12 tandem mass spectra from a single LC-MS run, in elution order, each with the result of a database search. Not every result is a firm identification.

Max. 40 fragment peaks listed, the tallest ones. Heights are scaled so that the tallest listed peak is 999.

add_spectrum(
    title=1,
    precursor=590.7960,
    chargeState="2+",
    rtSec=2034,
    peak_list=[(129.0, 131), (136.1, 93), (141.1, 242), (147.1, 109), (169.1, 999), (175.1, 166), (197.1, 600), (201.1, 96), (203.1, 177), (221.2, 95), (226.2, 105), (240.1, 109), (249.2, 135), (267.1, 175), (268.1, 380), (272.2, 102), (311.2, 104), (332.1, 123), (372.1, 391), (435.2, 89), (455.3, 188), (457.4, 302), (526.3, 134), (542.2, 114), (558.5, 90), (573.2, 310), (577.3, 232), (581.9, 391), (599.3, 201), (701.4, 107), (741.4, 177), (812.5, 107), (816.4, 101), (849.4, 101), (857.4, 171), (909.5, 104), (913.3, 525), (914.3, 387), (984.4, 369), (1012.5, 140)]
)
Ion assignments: 147.1 is y1+, 372.1 is y3+, 701.4 is y6+, 816.4 is y7+, 913.3 is y8+, 457.4 is y8++, 984.4 is y9+, 542.2 is y10++, 197.1 is b2+, 268.1 is b3+, 129.0 is y1-H2O+, 169.1 is a2+, 240.1 is a3+, 581.9 is precursor-H2O++, 914.3 is y8+ isotope
Assignment: PVAPDAEEPQK
Conf.: secure
Could also be: none
Precursor mass error: +0.2 ppm
Share of listed intensity explained: 58%
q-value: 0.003
Precursor neutral mass: 1179.577 Da

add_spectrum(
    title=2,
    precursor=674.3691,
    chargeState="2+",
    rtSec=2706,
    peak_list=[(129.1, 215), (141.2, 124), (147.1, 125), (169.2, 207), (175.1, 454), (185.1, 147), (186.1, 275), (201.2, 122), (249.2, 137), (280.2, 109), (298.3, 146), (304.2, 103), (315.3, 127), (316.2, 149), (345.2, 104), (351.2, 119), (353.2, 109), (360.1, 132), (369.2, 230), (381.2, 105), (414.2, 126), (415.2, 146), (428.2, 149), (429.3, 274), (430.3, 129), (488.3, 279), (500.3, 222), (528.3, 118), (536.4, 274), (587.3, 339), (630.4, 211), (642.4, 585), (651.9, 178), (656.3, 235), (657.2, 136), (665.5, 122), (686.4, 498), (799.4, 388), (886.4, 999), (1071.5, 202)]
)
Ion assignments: 175.1 is y1+, 304.2 is y2+, 488.3 is y4+, 587.3 is y5+, 686.4 is y6+, 799.4 is y7+, 886.4 is y8+, 1071.5 is y9+, 536.4 is y9++, 381.2 is b6++, 249.2 is a2+, 665.5 is precursor-H2O++
Assignment: M[Oxidation]EK[Carbamidomethyl]SIVVAIER
Conf.: favoured
Could also be: none
Precursor neutral mass: 1346.724 Da

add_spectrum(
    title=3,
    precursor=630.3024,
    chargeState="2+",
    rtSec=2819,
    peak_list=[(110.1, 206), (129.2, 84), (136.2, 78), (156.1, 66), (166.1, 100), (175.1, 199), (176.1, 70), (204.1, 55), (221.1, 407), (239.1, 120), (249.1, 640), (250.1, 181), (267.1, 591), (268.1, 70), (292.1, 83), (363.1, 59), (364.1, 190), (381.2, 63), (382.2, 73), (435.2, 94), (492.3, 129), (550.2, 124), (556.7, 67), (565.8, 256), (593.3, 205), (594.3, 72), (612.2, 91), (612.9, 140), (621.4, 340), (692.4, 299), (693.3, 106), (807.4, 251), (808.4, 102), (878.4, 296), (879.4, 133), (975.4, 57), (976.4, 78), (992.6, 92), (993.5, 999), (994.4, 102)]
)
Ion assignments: 175.1 is y1+, 492.3 is y4+, 593.3 is y5+, 692.4 is y6+, 807.4 is y7+, 878.4 is y8+, 993.5 is y9+, 565.8 is y10++, 267.1 is b2+, 382.2 is b3+, 975.4 is y9-H2O+, 976.4 is y9-NH3+, 556.7 is y10-H2O++, 249.1 is b2-H2O+, 364.1 is b3-H2O+, 550.2 is b5-H2O+, 239.1 is a2+, 435.2 is y3+ or b4-H2O+, 621.4 is precursor-H2O++, 110.1 is Imm-H, 594.3 is y5+ isotope, 693.3 is y6+ isotope, 808.4 is y7+ isotope, 879.4 is y8+ isotope, 994.4 is y9+ isotope
Assignment: EHN[Deamidated]ADVTGFIR
Conf.: probable
Could also be: none
Precursor mass error: -3.1 ppm
Share of listed intensity explained: 78%
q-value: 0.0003
Precursor neutral mass: 1258.590 Da

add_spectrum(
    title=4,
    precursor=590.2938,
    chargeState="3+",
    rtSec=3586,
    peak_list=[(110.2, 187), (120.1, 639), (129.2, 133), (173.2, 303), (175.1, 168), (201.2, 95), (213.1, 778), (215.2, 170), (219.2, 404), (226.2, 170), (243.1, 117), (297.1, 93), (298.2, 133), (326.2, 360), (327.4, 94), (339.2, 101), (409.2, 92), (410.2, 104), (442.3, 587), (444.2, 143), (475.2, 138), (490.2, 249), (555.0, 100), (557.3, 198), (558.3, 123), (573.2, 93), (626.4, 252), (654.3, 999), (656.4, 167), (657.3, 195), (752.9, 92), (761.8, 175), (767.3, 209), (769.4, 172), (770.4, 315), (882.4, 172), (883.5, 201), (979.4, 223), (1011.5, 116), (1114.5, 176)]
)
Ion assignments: nothing assigned
Assignment: unassigned
Precursor neutral mass: 1767.860 Da

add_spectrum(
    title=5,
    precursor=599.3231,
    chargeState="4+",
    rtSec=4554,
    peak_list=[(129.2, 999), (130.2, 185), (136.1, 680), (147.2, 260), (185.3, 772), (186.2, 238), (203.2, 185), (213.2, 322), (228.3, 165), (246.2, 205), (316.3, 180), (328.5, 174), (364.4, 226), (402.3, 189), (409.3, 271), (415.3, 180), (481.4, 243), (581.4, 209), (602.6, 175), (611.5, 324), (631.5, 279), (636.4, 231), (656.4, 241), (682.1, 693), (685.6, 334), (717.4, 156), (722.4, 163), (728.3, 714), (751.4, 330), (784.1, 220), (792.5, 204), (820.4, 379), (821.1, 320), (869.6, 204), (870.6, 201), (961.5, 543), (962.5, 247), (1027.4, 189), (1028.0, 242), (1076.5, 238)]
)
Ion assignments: 147.2 is y1+, 246.2 is y2+, 409.3 is y3+, 636.4 is y5+, 751.4 is y6+, 961.5 is y8+, 481.4 is y8++, 1076.5 is y9+, 402.3 is y10+++, 631.5 is y11++, 682.1 is y12++, 820.4 is y15++, 1027.4 is y18++, 685.6 is y18+++, 728.3 is y19+++, 213.2 is b2+, 656.4 is b5+, 869.6 is b8+, 129.2 is y1-H2O+, 228.3 is y2-H2O+, 185.3 is a2+, 717.4 is b13++ or b19+++, 136.1 is Imm-Y, 962.5 is y8+ isotope
Assignment: LVKPW[Dioxidation]VGGYTGKDPLDNIYVK
Conf.: probable
Could also be: none
Precursor mass error: +0.1 ppm
Share of listed intensity explained: 72%
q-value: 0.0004
Precursor neutral mass: 2393.263 Da

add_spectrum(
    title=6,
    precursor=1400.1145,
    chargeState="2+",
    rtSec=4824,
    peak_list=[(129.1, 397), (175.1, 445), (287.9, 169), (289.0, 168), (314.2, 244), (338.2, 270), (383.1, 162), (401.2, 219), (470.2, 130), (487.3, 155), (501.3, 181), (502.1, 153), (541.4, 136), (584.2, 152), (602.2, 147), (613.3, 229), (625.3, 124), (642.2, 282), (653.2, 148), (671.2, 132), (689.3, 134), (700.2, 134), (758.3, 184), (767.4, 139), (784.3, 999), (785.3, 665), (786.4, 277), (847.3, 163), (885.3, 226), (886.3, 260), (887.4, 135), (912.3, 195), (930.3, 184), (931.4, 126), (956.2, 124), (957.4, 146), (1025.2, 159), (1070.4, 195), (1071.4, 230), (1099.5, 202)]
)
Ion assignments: 175.1 is y1+, 338.2 is y2+, 501.3 is y3+, 784.3 is y5+, 885.3 is y6+, 956.2 is y7+, 1070.4 is y8+, 1099.5 is y19++, 487.3 is b6+, 602.2 is b7+, 689.3 is b8+, 847.3 is b10+, 767.4 is y5-NH3+, 584.2 is b7-H2O+, 671.2 is b8-H2O+, 758.3 is b9-H2O+, 930.3 is b11-H2O+, 931.4 is b11-H2O+ isotope
Assignment: SGGSPTDSSATLFAN[Deamidated]GYDNATPWYYR
Conf.: outside chance
Could also be: SGGSPTDSSATLFANGYDN[Deamidated]ATPWYYR [outside chance]
The site of the modification is ambiguous.
Precursor neutral mass: 2798.214 Da

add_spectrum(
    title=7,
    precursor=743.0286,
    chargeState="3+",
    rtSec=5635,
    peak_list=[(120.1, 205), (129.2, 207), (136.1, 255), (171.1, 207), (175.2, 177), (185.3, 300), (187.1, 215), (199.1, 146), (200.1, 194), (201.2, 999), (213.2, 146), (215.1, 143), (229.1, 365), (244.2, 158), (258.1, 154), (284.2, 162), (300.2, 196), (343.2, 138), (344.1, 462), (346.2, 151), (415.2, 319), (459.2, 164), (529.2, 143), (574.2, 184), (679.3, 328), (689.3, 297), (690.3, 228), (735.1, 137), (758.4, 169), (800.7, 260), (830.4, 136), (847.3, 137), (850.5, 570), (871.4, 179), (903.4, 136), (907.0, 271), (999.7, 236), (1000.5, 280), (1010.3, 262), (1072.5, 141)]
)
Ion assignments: 175.2 is y1+, 847.3 is y6+, 1010.3 is y7+, 574.2 is y8++, 679.3 is y10++, 850.5 is y13++, 907.0 is y14++, 1000.5 is y16++, 229.1 is b2+, 344.1 is b3+, 415.2 is b4+, 529.2 is y4-NH3+, 830.4 is y6-NH3+, 735.1 is y11-H2O++, 201.2 is a2+, 136.1 is Imm-Y
Assignment: DLDAIVNEPLHYDWEQ[Deamidated]LR
Conf.: probable
Could also be: none
Precursor mass error: +2.1 ppm
Share of listed intensity explained: 53%
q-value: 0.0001
Precursor neutral mass: 2226.064 Da

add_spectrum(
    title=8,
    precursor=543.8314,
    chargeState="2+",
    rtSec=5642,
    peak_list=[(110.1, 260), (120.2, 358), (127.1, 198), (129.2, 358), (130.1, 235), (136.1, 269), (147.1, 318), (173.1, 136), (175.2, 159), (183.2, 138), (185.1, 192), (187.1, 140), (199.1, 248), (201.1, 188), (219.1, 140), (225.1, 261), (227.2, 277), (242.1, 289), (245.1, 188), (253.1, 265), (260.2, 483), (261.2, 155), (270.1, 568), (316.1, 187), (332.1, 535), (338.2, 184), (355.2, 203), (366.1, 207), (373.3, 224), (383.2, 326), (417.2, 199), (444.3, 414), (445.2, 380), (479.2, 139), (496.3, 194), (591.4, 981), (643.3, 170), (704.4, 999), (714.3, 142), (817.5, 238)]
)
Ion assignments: 147.1 is y1+, 260.2 is y2+, 373.3 is y3+, 444.3 is y4+, 591.4 is y5+, 704.4 is y6+, 817.5 is y7+, 270.1 is b2+, 383.2 is b3+, 496.3 is b4+, 643.3 is b5+, 714.3 is b6+, 253.1 is b2-NH3+, 366.1 is b3-NH3+, 479.2 is b4-NH3+, 127.1 is a1+, 242.1 is a2+, 355.2 is a3+, 120.2 is Imm-F
Assignment: [Delta:H(2)C(2)]-QDIIFAILK
Conf.: probable
Could also be: none
Precursor mass error: -0.2 ppm
Share of listed intensity explained: 58%
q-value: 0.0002
Precursor neutral mass: 1085.648 Da

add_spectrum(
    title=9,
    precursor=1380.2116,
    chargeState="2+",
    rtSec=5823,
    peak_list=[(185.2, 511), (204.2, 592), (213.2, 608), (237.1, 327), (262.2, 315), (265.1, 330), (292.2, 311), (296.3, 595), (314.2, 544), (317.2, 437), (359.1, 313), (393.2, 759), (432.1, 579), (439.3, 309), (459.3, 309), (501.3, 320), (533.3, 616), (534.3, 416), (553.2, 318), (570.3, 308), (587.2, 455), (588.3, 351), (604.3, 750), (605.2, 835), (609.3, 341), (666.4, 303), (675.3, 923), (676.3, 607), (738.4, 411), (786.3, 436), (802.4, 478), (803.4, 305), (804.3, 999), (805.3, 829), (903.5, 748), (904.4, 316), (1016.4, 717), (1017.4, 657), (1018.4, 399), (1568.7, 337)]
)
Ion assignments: 204.2 is y2+, 317.2 is y3+, 432.1 is y4+, 533.3 is y5+, 604.3 is y6+, 675.3 is y7+, 804.3 is y8+, 903.5 is y9+, 1016.4 is y10+, 1568.7 is y15+, 213.2 is b2+, 314.2 is b3+, 605.2 is b5+, 296.3 is b3-H2O+, 459.3 is b4-H2O+, 185.2 is a2+, 904.4 is y9+ isotope
Assignment: LVTYQTDANGQPVN[Deamidated]QILVEAATDIGK
Conf.: uncertain
Could also be: LVTYQTDAN[Deamidated]GQPVNQILVEAATDIGK [outside chance]; LVTYQTDANGQPVNQ[Deamidated]ILVEAATDIGK [outside chance]
The site of the modification is ambiguous.
Precursor neutral mass: 2758.409 Da

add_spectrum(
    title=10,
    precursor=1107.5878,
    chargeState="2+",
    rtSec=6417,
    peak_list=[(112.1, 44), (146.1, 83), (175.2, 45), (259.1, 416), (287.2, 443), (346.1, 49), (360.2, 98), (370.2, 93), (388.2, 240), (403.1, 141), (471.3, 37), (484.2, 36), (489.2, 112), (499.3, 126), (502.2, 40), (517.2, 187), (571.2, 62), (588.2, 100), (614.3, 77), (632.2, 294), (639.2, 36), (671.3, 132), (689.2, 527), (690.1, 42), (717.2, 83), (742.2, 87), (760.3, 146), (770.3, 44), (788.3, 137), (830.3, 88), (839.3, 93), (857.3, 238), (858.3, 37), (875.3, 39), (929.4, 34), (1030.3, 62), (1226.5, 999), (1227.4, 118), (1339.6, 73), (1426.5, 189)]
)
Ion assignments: 175.2 is y1+, 489.2 is y4+, 588.2 is y5+, 717.2 is y6+, 830.3 is y7+, 929.4 is y8+, 1030.3 is y9+, 1226.5 is y11+, 1339.6 is y12+, 1426.5 is y13+, 287.2 is b2+, 388.2 is b3+, 517.2 is b4+, 632.2 is b5+, 689.2 is b6+, 788.3 is b7+, 875.3 is b8+, 471.3 is y4-H2O+, 571.2 is y5-NH3+, 370.2 is b3-H2O+, 499.3 is b4-H2O+, 614.3 is b5-H2O+, 671.3 is b6-H2O+, 770.3 is b7-H2O+, 857.3 is b8-H2O+, 112.1 is a1+, 259.1 is a2+, 760.3 is a7+, 360.2 is y3+ or a3+, 690.1 is b6+ isotope, 858.3 is b8-H2O+ isotope, 1227.4 is y11+ isotope
Assignment: [Delta:H(2)C(2)]-IFTEDGVSIPVTVIEVEANR
Conf.: probable
Could also be: none
Precursor mass error: +1.4 ppm
Share of listed intensity explained: 90%
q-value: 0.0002
Precursor neutral mass: 2213.161 Da

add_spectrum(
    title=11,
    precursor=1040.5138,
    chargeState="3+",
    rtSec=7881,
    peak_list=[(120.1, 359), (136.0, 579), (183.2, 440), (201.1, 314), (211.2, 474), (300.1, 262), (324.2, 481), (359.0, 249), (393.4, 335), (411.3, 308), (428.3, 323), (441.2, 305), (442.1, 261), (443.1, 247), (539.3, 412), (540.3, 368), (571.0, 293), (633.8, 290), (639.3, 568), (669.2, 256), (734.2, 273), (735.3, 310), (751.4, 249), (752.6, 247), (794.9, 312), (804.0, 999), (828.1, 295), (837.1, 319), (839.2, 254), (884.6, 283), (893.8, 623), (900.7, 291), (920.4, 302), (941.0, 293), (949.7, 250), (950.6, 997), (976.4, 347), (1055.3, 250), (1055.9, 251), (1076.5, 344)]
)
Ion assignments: nothing assigned
Assignment: no peptide assigned
Precursor neutral mass: 3118.520 Da

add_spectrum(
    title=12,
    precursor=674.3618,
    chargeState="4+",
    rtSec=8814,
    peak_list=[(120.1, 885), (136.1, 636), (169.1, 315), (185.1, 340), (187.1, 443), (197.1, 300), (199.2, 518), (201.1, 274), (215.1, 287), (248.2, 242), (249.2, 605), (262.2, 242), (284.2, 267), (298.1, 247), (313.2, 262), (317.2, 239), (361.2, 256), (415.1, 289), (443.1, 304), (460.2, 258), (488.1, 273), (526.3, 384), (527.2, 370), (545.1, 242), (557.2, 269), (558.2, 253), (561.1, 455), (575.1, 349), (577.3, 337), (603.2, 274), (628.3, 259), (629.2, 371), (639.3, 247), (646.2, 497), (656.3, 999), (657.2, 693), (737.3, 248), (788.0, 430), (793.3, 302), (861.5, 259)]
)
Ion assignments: 248.2 is y2+, 361.2 is y3+, 460.2 is y4+, 793.3 is y7+, 737.3 is y13++, 788.0 is y14++, 861.5 is y15++, 249.2 is a2+, 120.1 is Imm-F, 136.1 is Imm-Y
Assignment: LYPVTIDVAFTTVDNNHGYIVLTK as its M+1 isotope
Conf.: probable
Could also be: none
Share of listed intensity explained: 28%
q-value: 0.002
Precursor neutral mass: 2693.418 Da (M+1 peak)

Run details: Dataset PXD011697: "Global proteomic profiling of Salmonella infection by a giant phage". This sample is of Salmonella phage SPN3US origin. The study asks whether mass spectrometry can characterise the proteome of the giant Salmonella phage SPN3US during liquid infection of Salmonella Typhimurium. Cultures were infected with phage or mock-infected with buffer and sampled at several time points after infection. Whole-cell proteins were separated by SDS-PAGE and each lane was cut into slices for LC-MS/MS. Digested with trypsin. Acquisition instrument: Orbitrap Fusion Lumos. The fragment scans are low resolution (about ±0.5 m/z).